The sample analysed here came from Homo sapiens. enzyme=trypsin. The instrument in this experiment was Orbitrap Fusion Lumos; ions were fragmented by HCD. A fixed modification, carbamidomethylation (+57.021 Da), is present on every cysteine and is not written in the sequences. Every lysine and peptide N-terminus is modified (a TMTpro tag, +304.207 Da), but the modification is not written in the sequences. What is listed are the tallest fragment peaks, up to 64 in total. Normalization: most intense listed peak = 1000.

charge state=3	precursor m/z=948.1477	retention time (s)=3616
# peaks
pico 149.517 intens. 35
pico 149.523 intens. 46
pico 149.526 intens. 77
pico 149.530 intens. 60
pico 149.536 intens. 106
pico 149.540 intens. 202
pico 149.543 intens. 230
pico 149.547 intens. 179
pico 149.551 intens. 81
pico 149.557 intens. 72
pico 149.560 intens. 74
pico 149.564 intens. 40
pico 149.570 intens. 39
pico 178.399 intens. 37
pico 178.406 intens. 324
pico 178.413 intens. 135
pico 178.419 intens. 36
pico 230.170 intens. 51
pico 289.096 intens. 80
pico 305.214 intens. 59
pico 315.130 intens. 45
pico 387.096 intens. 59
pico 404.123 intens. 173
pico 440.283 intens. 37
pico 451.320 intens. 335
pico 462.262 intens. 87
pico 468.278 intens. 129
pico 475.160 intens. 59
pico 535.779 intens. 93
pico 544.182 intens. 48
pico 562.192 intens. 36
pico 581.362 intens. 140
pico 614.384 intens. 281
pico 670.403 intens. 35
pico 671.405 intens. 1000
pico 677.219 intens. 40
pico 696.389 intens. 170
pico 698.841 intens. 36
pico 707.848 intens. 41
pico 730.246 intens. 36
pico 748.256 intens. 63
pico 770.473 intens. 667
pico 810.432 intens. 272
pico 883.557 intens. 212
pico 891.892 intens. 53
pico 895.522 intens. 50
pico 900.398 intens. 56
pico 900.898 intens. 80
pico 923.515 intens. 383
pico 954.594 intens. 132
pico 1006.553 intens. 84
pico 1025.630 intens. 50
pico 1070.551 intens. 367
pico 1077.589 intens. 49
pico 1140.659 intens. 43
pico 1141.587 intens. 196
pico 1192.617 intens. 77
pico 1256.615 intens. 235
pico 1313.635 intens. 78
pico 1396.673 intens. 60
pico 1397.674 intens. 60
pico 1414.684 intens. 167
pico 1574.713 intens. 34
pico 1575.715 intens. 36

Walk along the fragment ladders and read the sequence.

Since the precursor at m/z 948.1477 has charge 3+, its neutral mass is 2841.421 Da.

y series, reading in from the C-terminus, initial value water plus a proton (19.018):
y1 451.320: +432.302 = K(+304.21)
y2 614.384: +163.064 = Y
y3 671.405: +57.021 = G
y4 770.473: +99.068 = V
y5 883.557: +113.084 = L/I
y6 954.594: +71.037 = A
y7 1025.630: +71.036 = A
y8 1140.659: +115.029 = D
Going from the last y ion to the whole peptide (MH+): 1701.77 = a gap, left open

b ladder as read from the N-terminus, with a proton (1.007) as the base:
b1 468.278: +467.271 = Y with the terminal +304.21
b2 581.362: +113.084 = L/I
b3 696.389: +115.027 = D
b4 810.432: +114.043 = N
b5 923.515: +113.083 = L/I
b6 1070.551: +147.036 = M(+15.99)
b7 1141.587: +71.036 = A
b8 1256.615: +115.028 = D
b9 1313.635: +57.020 = G
b10 1414.684: +101.049 = T
b11 1574.713: +160.029 = C(+57.02)

Across the two ladders, b 1574.713 to the complement of y 1140.659: 128.06 = Q

Match = YIDNLM(+15.99)ADGTCQDAAIVGYK, mass (calc.) = 2841.417 Da. The ladders do not distinguish L from I.

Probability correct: 0.99
Assigned peaks: y1 (451.32) | y2 (614.38) | y3 (671.41) | y4 (770.47) | y5 (883.56) | y6 (954.59) | y7 (1025.63) | y8 (1140.66) | b1 (468.28) | b2 (581.36) | b3 (696.39) | b4 (810.43) | b5 (923.52) | b6 (1070.55) | b7 (1141.59) | b8 (1256.62) | b9 (1313.64) | b10 (1414.68) | b11 (1574.71) | b6-CH4SO (1006.55) | b7-CH4SO (1077.59) | b8-CH4SO (1192.62) | b10-H2O (1396.67) | a1 (440.28) | a5 (895.52) | int. CQ (289.10) | int. QDA (315.13) | int. CQD (404.12) | int. CQDA (475.16) | whole tag (305.21) | b10-H2O iso1 (1397.67) | b11 iso1 (1575.72)